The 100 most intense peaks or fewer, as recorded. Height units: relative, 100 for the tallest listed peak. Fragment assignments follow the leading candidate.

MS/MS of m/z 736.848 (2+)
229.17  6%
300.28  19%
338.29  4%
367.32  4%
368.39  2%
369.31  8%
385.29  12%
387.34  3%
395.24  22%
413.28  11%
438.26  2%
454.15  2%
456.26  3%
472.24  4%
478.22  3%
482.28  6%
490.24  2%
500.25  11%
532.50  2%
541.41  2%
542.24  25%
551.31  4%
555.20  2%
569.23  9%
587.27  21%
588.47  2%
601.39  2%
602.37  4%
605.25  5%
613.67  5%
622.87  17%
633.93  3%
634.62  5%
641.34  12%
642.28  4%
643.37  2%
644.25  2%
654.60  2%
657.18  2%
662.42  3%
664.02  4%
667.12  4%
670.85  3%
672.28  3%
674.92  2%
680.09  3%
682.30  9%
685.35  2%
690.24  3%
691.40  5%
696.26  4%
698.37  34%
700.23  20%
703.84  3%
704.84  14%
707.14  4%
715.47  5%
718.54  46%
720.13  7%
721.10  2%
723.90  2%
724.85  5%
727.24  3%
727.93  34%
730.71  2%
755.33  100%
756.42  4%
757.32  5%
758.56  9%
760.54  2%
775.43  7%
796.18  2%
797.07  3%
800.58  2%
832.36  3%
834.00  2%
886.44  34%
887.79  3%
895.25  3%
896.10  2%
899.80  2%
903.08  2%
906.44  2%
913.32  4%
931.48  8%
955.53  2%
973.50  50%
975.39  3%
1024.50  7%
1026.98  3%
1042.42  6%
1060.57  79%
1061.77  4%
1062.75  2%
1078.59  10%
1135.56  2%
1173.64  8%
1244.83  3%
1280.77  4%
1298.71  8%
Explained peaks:
- y2 +YR, 338.29
- y4 +M(+15.99)G, 542.24
- y5 +V, 641.34
- y6 +G, 698.37
- y7 +G, 755.33
- y8 +M, 886.44
- y9 +S, 973.50
- y10 +S, 1060.57
- y11 +L, 1173.64
- y12(2+) +A, 622.87
- b2 +LD, 229.17
- b3 +A, 300.28
- b4 +L, 413.28
- b5 +S, 500.25
- b6 +S, 587.27
- b7 +M, 718.54
- b8 +G, 775.43
- b9 +G, 832.36
- b10 +V, 931.48
- b11 +M(+15.99), 1078.59
- b12 +G, 1135.56
- b13 +Y, 1298.71
- y9-H2O, 955.53
- y10-H2O, 1042.42
- b5-H2O, 482.28
- b6-H2O, 569.23
- b7-H2O, 700.23
- b8-H2O, 757.32
- a4, 385.29
- a5, 472.24
- y3 or b4-H2O, 395.24
- prec-H2O(2+), 727.93
- b6 iso1, 588.47
- y5 iso1, 642.28
- y7 iso1, 756.42
- y10 iso1, 1061.77
Suggested sequence: LDALSSMGGVM(+15.99)GYR
Confidence: 99%
Other possibilities: none
PTMs: oxidation on M11; Monoisotopic mass: 1471.6799 Da; Bond coverage: 12 of 13; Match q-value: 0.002; Organism: Paratrimastix pyriformis; Neutral mass: 1471.681 Da; Order not fixed by the main ion series: L1-D2

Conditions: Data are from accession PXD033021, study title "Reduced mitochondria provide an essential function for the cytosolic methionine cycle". Derived from Paratrimastix pyriformis. Protease used: trypsin. Acquisition: CID on Orbitrap Fusion. Fragment m/z values are accurate only to about 0.5.